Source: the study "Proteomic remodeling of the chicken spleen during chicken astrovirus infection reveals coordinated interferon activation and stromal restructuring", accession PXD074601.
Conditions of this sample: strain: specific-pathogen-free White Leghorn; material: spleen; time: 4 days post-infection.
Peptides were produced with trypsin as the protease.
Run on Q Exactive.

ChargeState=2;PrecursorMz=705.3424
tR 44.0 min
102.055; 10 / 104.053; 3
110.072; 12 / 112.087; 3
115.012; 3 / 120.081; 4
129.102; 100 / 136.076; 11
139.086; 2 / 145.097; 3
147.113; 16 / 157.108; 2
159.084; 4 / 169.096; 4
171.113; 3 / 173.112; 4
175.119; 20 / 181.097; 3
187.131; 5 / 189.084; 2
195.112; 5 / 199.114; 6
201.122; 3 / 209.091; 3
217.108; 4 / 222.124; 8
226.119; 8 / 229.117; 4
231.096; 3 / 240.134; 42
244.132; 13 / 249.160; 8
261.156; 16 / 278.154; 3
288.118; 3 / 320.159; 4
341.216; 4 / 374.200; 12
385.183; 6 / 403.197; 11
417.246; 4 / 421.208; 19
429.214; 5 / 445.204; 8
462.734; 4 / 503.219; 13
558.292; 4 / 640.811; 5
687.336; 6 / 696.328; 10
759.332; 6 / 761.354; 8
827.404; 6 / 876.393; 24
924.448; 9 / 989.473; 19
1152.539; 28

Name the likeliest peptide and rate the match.
EKYIDEEELNK
Estimated probability: 99%

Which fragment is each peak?
102.055: a1
129.102: y1-H2O
136.076: imm. Y
147.113: y1
201.122: internal ID-CO
229.117: internal ID
240.134: b2-H2O
244.132: y2-NH3
261.156: y2
403.197: b3-H2O
421.208: b3
445.204: b7-H2O++
640.811: y10++
696.328: prec-H2O++
761.354: y6
876.393: y7
989.473: y8
1152.539: y9

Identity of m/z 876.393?
The ion y7 gives the peak at m/z 876.393; it corresponds to the last 7 residues (DEEELNK), charge 1+.

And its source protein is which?
Heat shock protein HSP 90-alpha (HSP90AA1, P11501), residues 278 to 288.

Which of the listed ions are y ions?
y1, y2, y6, y7, y8, y9 and y10.

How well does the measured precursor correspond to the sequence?
theoretical_mz=705.3434; error=-1.4 ppm.